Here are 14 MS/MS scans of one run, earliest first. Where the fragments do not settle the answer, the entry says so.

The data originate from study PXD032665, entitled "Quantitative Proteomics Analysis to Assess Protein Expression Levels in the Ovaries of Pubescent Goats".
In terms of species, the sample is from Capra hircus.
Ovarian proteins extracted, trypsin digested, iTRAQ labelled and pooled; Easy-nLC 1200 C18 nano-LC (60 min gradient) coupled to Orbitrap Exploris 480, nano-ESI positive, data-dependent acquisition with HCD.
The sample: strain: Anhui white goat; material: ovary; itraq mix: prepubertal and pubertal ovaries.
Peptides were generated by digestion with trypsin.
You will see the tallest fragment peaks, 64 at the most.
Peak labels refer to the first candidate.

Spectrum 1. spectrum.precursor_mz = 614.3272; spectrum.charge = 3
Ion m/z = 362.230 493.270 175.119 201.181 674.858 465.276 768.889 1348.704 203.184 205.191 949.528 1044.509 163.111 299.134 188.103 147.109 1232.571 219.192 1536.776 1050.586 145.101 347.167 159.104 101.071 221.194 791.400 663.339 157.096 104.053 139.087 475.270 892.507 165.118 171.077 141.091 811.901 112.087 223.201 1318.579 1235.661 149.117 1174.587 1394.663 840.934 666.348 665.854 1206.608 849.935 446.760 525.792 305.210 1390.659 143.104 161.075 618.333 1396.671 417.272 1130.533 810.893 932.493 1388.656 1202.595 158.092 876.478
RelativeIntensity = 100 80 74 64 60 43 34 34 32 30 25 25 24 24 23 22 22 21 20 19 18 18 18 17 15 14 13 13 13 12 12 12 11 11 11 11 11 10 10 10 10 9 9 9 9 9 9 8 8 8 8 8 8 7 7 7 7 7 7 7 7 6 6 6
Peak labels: 175.119 = y_1 +R | 347.167 = y_3 +GD | 892.507 = y_5 +P(ox)K(itraq8) | 446.760 = y_5^2 | 949.528 = y_6 +G | 475.270 = y_6^2 | 1050.586 = y_7 +T | 525.792 = y_7^2 | 1235.661 = y_9 +GQ | 618.333 = y_9^2 | 1348.704 = y_10 +P(ox) | 674.858 = y_10^2 | 362.230 = b_1 +(itraq8)-G | 493.270 = b_2 +M | 663.339 = b_4 +P(ox)G | 791.400 = b_5 +Q | 158.092 = y_1-17 | 932.493 = y_6-17 | 665.854 = y_10-18^2 | 666.348 = y_10-17^2 | 1044.509 = b_8-18 | 465.276 = a_2 | 171.077 = internal P(ox)G | 299.134 = internal P(ox)GQ | 101.071 = imm(Q) | 104.053 = imm(M) | 112.087 = imm(R-17) | 305.210 = cleaved tag
First choice: (itraq8)-GMP(ox)GQTGP(ox)K(itraq8)GDR
Conf.: fairly high
Modifications: an iTRAQ 8-plex tag on the N-terminus, oxidation on P3, oxidation on P8 and an iTRAQ 8-plex tag on K9; Share of listed intensity explained: 55%; Protein match: Fibrillar collagen NC1 domain-containing protein (A0A8C2NW72); Location: 155-166; Stretches of unproven order: P8-K9, G10-D11

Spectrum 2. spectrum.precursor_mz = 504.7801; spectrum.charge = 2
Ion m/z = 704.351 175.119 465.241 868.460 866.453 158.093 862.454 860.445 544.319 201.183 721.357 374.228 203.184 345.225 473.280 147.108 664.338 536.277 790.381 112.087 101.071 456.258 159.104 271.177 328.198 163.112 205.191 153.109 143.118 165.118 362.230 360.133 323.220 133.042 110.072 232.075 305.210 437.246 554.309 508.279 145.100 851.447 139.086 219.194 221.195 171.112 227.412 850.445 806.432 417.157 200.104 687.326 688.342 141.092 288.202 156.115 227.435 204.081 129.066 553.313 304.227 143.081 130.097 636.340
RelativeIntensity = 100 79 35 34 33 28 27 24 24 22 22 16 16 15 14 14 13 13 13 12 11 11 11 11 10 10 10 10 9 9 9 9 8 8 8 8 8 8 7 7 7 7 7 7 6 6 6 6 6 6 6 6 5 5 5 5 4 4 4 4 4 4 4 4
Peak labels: 175.119 = y_1 +R | 288.202 = y_2 +L | 345.225 = y_3 +G | 473.280 = y_5 +GA | 362.230 = b_1 +(itraq8)-G | 536.277 = b_2 +C(pam) | 664.338 = b_4 +GA | 721.357 = b_5 +G | 158.093 = y_1-17 | 271.177 = y_2-17 | 328.198 = y_3-17 | 456.258 = y_5-17 | 508.279 = a_2 | 636.340 = a_4 | 360.133 = internal C(pam)GAG | 112.087 = imm(R-17) | 305.210 = cleaved tag
First choice: (itraq8)-GC(pam)GAGLR
Conf.: low

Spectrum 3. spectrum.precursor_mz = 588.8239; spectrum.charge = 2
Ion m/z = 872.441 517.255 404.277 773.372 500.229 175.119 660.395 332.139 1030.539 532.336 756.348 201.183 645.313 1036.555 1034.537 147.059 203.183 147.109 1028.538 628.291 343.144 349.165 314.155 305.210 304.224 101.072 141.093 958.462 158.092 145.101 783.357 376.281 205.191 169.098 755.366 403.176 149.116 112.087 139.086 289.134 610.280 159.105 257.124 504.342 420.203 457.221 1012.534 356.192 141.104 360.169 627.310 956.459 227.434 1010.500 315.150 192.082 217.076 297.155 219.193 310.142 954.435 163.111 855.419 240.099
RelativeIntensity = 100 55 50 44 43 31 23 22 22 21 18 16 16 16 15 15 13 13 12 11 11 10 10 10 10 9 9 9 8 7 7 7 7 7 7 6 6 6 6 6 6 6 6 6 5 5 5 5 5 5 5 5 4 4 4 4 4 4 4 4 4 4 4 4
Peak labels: 175.119 = y_1 +R | 349.165 = y_2 +C(pam) | 420.203 = y_3 +A | 517.255 = y_4 +P | 645.313 = y_5 +Q | 773.372 = y_6 +Q | 404.277 = b_1 +(itraq8)-V | 532.336 = b_2 +Q | 660.395 = b_3 +Q | 158.092 = y_1-17 | 332.139 = y_2-17 | 403.176 = y_3-17 | 500.229 = y_4-17 | 628.291 = y_5-17 | 756.348 = y_6-17 | 504.342 = a_2 | 169.098 = internal PA | 257.124 = internal QQ | 297.155 = internal QPA | 343.144 = internal PAC(pam) | 101.072 = imm(Q) | 112.087 = imm(R-17) | 305.210 = cleaved tag
First choice: (itraq8)-VQQPAC(pam)R
Conf.: fairly high
Modifications: an iTRAQ 8-plex tag on the N-terminus and propionamide on C6; Share of listed intensity explained: 51%; Stretches of unproven order: none

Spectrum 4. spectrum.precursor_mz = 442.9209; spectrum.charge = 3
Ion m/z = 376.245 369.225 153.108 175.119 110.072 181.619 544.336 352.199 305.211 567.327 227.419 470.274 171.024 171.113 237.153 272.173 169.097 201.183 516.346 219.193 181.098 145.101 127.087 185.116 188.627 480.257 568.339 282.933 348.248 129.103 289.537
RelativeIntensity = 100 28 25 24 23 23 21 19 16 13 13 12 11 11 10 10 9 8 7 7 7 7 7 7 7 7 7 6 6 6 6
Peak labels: 175.119 = y_1 +R | 272.173 = y_2 +P | 369.225 = y_3 +P | 185.116 = y_3^2 | 470.274 = y_4 +T | 567.327 = y_5 +P | 544.336 = b_3 +(itraq8)-APA | 352.199 = y_3-17 | 516.346 = a_3 | 169.097 = internal PA | 305.211 = cleaved tag
First choice: (itraq8)-APAASGPTPPR isolated at M+1
Conf.: high
Modifications: an iTRAQ 8-plex tag on the N-terminus; Share of listed intensity explained: 36%; Protein match: Sterol regulatory element-binding protein 2 (SREBF2, A0A452FC40); Location: 112-122; Stretches of unproven order: A1-A3, A4-G6

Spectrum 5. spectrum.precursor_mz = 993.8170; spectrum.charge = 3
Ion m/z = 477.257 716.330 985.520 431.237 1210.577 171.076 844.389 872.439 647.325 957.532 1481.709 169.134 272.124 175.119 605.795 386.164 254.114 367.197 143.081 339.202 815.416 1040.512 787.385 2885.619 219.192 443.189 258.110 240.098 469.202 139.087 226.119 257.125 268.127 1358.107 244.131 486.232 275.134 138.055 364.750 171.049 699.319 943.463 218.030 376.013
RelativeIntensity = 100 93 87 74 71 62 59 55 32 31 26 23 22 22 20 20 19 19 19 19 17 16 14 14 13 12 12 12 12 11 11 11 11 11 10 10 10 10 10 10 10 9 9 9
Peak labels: 175.119 = y_1 +R | 431.237 = y_4 +AGQ | 716.330 = y_7 +P(ox)GD | 844.389 = y_9 +GA | 943.463 = y_10 +V | 1040.512 = y_11 +P | 1210.577 = y_13 +P(ox)G | 605.795 = y_13^2 | 1481.709 = y_16 +P(ox)GT | 477.257 = b_2 +(itraq8)-GD | 647.325 = b_4 +P(ox)G | 815.416 = b_6 +PA | 872.439 = b_7 +G | 985.520 = b_8 +L | 957.532 = a_8 | 143.081 = internal P(ox)G-28 | 171.076 = internal P(ox)G | 226.119 = internal GPA | 240.098 = internal P(ox)GS-18 | 254.114 = internal P(ox)GT-18 | 257.125 = internal QGA | 258.110 = internal P(ox)GS | 268.127 = internal P(ox)GP | 272.124 = internal P(ox)GT | 339.202 = internal PAGL | 367.197 = internal P(ox)GPV | 386.164 = internal P(ox)GSQ | 443.189 = internal P(ox)GSQG
First choice: (itraq8)-GDP(ox)GPAGLP(ox)GSQGAP(ox)GTP(ox)GPVGAP(ox)GDAGQR
Conf.: low

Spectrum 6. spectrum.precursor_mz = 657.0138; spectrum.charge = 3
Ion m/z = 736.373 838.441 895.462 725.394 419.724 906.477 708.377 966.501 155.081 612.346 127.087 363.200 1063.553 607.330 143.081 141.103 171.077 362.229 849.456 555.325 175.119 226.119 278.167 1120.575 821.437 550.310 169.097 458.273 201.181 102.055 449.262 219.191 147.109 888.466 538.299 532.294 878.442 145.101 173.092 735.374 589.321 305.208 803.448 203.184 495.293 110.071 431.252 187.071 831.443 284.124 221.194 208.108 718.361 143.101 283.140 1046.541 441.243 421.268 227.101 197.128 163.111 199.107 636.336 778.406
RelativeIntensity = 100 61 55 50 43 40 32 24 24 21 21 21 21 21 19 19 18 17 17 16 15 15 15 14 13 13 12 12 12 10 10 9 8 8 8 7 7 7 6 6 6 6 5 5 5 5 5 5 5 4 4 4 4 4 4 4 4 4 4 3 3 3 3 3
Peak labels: 175.119 = y_1 +R | 458.273 = y_4 +P(ox)GL | 555.325 = y_5 +P | 278.167 = y_5^2 | 612.346 = y_6 +G | 725.394 = y_7 +P(ox) | 363.200 = y_7^2 | 838.441 = y_8 +P(ox) | 419.724 = y_8^2 | 895.462 = y_9 +G | 966.501 = y_10 +A | 1063.553 = y_11 +P | 1120.575 = y_12 +G | 362.229 = b_1 +(itraq8)-G | 449.262 = b_2 +S | 550.310 = b_3 +T | 607.330 = b_4 +G | 736.373 = b_5 +E | 849.456 = b_6 +I | 906.477 = b_7 +G | 441.243 = y_4-17 | 538.299 = y_5-17 | 878.442 = y_9-17 | 431.252 = b_2-18 | 589.321 = b_4-18 | 718.361 = b_5-18 | 831.443 = b_6-18 | 888.466 = b_7-18 | 421.268 = a_2 | 708.377 = a_5 | 127.087 = internal GP-28 | 141.103 = internal PA-28 | 143.081 = internal GP(ox)-28 | 155.081 = internal GP | 169.097 = internal PA | 171.077 = internal GP(ox) | 187.071 = internal GE | 199.107 = internal P(ox)P(ox)-28 | 226.119 = internal GPA | 227.101 = internal P(ox)P(ox) | 283.140 = internal GPAG | 284.124 = internal GP(ox)P(ox) | 102.055 = imm(E)
First choice: (itraq8)-GSTGEIGPAGP(ox)P(ox)GPP(ox)GLR
Conf.: medium

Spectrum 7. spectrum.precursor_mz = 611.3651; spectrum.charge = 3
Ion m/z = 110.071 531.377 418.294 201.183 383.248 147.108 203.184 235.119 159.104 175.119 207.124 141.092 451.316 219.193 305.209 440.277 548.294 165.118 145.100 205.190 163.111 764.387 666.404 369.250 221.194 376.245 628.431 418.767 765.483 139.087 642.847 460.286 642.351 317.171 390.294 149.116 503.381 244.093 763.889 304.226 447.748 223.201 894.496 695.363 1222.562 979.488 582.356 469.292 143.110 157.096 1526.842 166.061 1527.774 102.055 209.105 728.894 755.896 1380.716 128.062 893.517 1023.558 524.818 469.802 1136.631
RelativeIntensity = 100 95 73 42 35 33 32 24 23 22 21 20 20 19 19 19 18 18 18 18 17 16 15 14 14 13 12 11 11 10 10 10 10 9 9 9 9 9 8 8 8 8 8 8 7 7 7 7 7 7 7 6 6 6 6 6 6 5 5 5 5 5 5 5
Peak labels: 451.316 = y_1 +K(itraq8) | 666.404 = y_3 +SQ | 418.294 = b_1 +(itraq8)-L | 531.377 = b_2 +L | 628.431 = b_3 +P | 765.483 = b_4 +H | 383.248 = b_4^2 | 418.767 = b_5^2 +A | 469.292 = b_6^2 +T | 642.351 = y_9-17^2 | 460.286 = b_6-18^2 | 390.294 = a_1 | 503.381 = a_2 | 207.124 = internal PH-28 | 235.119 = internal PH | 102.055 = imm(E) | 110.071 = imm(H) | 305.209 = cleaved tag | 642.847 = y_9-17^2 M+1
First choice: (itraq8)-LLPHATEVSQK(itraq8) isolated at M+1
Conf.: high
Modifications: an iTRAQ 8-plex tag on the N-terminus and an iTRAQ 8-plex tag on K11; Share of listed intensity explained: 47%; Stretches of unproven order: E7-V8, S9-Q10

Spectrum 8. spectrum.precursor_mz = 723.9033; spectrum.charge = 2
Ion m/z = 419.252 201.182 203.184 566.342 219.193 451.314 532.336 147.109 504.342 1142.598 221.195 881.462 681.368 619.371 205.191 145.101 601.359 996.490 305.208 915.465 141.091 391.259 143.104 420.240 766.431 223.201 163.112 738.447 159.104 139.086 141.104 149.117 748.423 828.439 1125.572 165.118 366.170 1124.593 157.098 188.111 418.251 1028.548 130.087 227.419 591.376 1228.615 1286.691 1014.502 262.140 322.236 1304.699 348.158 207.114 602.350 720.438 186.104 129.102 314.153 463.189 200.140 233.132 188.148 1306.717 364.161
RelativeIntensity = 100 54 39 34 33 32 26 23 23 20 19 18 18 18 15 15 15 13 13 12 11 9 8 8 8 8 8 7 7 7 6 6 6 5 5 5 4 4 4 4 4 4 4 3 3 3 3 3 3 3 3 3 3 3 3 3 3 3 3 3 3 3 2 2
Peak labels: 451.314 = y_1 +K(itraq8) | 566.342 = y_2 +D | 681.368 = y_3 +N(deam) | 828.439 = y_4 +F | 915.465 = y_5 +S | 1028.548 = y_6 +I | 419.252 = b_1 +(itraq8)-N | 532.336 = b_2 +I | 619.371 = b_3 +S | 766.431 = b_4 +F | 881.462 = b_5 +N(deam) | 996.490 = b_6 +D | 601.359 = b_3-18 | 748.423 = b_4-18 | 391.259 = a_1 | 504.342 = a_2 | 591.376 = a_3 | 305.208 = cleaved tag
First choice: (itraq8)-NISFN(deam)DK(itraq8)
Conf.: high
Modifications: an iTRAQ 8-plex tag on the N-terminus, deamidation on N5 and an iTRAQ 8-plex tag on K7; Share of listed intensity explained: 48%; Stretches of unproven order: none

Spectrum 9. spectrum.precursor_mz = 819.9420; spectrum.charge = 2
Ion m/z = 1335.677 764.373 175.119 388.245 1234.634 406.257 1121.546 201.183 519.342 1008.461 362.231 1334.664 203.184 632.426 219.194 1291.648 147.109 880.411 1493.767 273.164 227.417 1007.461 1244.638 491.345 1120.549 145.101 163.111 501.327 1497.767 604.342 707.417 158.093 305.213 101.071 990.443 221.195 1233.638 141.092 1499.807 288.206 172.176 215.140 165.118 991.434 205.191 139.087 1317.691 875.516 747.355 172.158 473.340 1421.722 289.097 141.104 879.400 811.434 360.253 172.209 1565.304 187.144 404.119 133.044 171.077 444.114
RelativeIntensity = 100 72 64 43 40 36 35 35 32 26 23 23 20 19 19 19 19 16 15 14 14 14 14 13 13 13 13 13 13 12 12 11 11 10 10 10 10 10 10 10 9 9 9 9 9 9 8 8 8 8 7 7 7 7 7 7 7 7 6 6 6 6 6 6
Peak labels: 175.119 = y_1 +R | 288.206 = y_2 +I | 604.342 = y_6 | 764.373 = y_7 +C(cam) | 879.400 = y_8 +N(deam) | 1007.461 = y_9 +Q | 1120.549 = y_10 +I | 1233.638 = y_11 +L | 406.257 = b_1 +(itraq8)-T | 519.342 = b_2 +L | 632.426 = b_3 +I | 875.516 = b_5 +QN(deam) | 158.093 = y_1-17 | 747.355 = y_7-17 | 990.443 = y_9-17 | 501.327 = b_2-18 | 1334.664 = b_10-17 | 491.345 = a_2 | 811.434 = prec-17^2 | 289.097 = internal C(cam)GA | 101.071 = imm(Q) | 133.044 = imm(C(cam)) | 305.213 = cleaved tag
First choice: (itraq8)-TLIQN(deam)C(cam)GASTIR
Conf.: high
Modifications: an iTRAQ 8-plex tag on the N-terminus, deamidation on N5 and carbamidomethylation on C6; Share of listed intensity explained: 38%; Stretches of unproven order: G7-T10

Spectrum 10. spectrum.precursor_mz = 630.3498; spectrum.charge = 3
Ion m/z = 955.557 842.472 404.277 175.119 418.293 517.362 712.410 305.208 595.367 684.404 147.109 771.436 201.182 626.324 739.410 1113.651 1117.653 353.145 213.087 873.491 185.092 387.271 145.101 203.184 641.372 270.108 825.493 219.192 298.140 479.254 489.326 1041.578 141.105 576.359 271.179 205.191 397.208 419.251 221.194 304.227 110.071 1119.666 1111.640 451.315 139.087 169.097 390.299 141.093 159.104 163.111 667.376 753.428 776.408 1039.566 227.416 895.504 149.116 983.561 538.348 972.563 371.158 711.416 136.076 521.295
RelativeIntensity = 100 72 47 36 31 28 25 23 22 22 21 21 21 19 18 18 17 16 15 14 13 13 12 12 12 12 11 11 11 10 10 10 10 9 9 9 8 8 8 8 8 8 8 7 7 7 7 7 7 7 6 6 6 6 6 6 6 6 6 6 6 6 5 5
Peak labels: 451.315 = y_1 +K(itraq8) | 538.348 = y_2 +S | 595.367 = y_3 +G | 479.254 = b_1 +(itraq8)-C(pam) | 626.324 = b_2 +F | 739.410 = b_3 +I | 895.504 = b_5 +VG | 711.416 = a_3 | 305.208 = cleaved tag
First choice: (itraq8)-C(pam)FIVGADNVGSK(itraq8)
Conf.: low

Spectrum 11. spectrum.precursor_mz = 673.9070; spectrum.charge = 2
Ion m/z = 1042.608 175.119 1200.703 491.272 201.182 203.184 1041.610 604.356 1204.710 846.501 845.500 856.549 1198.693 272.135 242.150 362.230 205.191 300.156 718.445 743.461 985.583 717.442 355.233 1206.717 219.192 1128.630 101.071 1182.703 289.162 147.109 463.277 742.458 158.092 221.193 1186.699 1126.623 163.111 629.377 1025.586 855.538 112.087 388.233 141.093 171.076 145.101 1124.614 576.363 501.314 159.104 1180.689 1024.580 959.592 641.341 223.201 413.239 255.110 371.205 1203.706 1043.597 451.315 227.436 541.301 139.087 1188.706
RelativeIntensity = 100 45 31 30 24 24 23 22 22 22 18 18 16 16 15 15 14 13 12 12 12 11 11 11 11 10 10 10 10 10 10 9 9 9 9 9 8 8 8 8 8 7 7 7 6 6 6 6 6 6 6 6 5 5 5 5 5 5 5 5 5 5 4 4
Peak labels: 175.119 = y_1 +R | 289.162 = y_2 +N | 388.233 = y_3 +V | 501.314 = y_4 +I | 629.377 = y_5 +Q | 742.458 = y_6 +L | 855.538 = y_7 +I | 362.230 = b_1 +(itraq8)-G | 491.272 = b_2 +E | 604.356 = b_3 +I | 717.442 = b_4 +L | 845.500 = b_5 +Q | 158.092 = y_1-17 | 272.135 = y_2-17 | 371.205 = y_3-17 | 463.277 = a_2 | 576.363 = a_3 | 355.233 = internal ILQ | 101.071 = imm(Q) | 112.087 = imm(R-17) | 718.445 = b_4 M+1 | 743.461 = y_6 M+1 | 846.501 = b_5 M+1 | 856.549 = y_7 M+1
First choice: (itraq8)-GEILQIVNR isolated at M+1
Conf.: high
Modifications: an iTRAQ 8-plex tag on the N-terminus; Share of listed intensity explained: 40%; Stretches of unproven order: none

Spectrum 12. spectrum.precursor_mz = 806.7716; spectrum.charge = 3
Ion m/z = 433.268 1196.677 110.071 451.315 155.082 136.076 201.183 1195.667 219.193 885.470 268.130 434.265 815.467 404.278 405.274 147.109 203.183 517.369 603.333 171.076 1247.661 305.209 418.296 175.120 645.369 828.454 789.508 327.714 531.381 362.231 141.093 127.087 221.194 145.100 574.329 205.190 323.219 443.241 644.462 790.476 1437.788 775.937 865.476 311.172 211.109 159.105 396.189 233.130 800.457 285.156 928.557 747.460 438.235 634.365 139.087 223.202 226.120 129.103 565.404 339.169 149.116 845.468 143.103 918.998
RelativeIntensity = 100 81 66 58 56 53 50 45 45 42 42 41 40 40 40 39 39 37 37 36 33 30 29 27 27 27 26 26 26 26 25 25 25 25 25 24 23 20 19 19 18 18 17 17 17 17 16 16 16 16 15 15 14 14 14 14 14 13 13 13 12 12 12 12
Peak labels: 175.120 = y_1 +R | 574.329 = y_6 | 645.369 = y_7 +A | 815.467 = y_9 +GI | 928.557 = y_10 +L | 1195.667 = y_13 +P(ox)GP | 362.231 = b_1 +(itraq8)-G | 433.268 = b_2 +A | 603.333 = b_4 +P(ox)G | 828.454 = b_6 +PQ | 885.470 = b_7 +G | 405.274 = a_2 | 800.457 = a_6 | 268.130 = internal P(ox)GP | 396.189 = internal P(ox)GPQ | 438.235 = internal P(ox)GPLG | 305.209 = cleaved tag
First choice: (itraq8)-GAP(ox)GPQGPP(ox)GAP(ox)GPLGIAGLTGAR
Conf.: very low

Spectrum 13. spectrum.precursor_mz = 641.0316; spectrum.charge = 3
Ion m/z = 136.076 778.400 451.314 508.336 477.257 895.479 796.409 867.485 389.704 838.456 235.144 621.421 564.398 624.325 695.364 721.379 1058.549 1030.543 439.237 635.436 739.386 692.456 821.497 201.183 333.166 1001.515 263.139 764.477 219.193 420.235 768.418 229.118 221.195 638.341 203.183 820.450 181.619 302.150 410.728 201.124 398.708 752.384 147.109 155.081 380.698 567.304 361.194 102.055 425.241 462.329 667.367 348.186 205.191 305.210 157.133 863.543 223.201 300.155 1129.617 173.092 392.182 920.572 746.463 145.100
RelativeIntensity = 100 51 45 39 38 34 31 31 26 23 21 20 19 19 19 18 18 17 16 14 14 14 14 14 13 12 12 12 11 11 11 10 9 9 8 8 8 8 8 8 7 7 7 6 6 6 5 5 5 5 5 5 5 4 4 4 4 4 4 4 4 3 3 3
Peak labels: 451.314 = y_1 +K(itraq8) | 564.398 = y_2 +I | 635.436 = y_3 +A | 764.477 = y_4 +E | 863.543 = y_5 +V | 477.257 = b_1 +(itraq8)-D(cam) | 624.325 = b_2 +F | 695.364 = b_3 +A | 796.409 = b_4 +T | 895.479 = b_5 +V | 1058.549 = b_6 +Y | 746.463 = y_4-18 | 778.400 = b_4-18 | 667.367 = a_3 | 768.418 = a_4 | 867.485 = a_5 | 1030.543 = a_6 | 155.081 = internal AT-18 | 173.092 = internal AT | 201.124 = internal TV | 229.118 = internal VE | 235.144 = internal VY-28 | 263.139 = internal VY | 300.155 = internal VEA | 392.182 = internal YVE | 102.055 = imm(E) | 136.076 = imm(Y) | 305.210 = cleaved tag
First choice: (itraq8)-D(cam)FATVYVEAIK(itraq8)
Conf.: medium

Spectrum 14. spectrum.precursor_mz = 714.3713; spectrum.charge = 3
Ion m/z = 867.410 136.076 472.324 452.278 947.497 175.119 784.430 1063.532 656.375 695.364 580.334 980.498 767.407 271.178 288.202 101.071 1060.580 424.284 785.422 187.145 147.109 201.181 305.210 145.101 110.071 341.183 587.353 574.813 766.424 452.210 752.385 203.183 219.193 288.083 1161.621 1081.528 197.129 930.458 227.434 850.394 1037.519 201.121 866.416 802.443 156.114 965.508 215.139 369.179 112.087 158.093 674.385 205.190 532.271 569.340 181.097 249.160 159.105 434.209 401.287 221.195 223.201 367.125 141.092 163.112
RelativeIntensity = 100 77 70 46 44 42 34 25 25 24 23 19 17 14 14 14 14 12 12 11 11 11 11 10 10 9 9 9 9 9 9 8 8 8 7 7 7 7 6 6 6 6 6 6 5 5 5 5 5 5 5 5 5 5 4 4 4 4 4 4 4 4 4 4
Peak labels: 175.119 = y_1 +R | 288.202 = y_2 +L | 401.287 = y_3 +I | 472.324 = y_4 +A | 569.340 = y_5 +N(-nh3) | 656.375 = y_6 +S | 784.430 = y_7 +Q | 947.497 = y_8 +Y | 1060.580 = y_9 +L | 1161.621 = y_10 +T | 452.278 = b_1 +(itraq8)-F | 580.334 = b_2 +Q | 695.364 = b_3 +D | 752.385 = b_4 +G | 867.410 = b_5 +D | 980.498 = b_6 +L | 1081.528 = b_7 +T | 158.093 = y_1-17 | 271.178 = y_2-17 | 766.424 = y_7-18 | 767.407 = y_7-17 | 930.458 = y_8-17 | 850.394 = b_5-17 | 1063.532 = b_7-18 | 424.284 = a_1 | 187.145 = internal LT-28 | 197.129 = internal LT-18 | 215.139 = internal LT | 288.083 = internal DGD | 369.179 = internal SN(-nh3)AI | 101.071 = imm(Q) | 112.087 = imm(R-17) | 136.076 = imm(Y) | 305.210 = cleaved tag
First choice: (itraq8)-FQDGDLTLYQSN(-nh3)AILR
Conf.: medium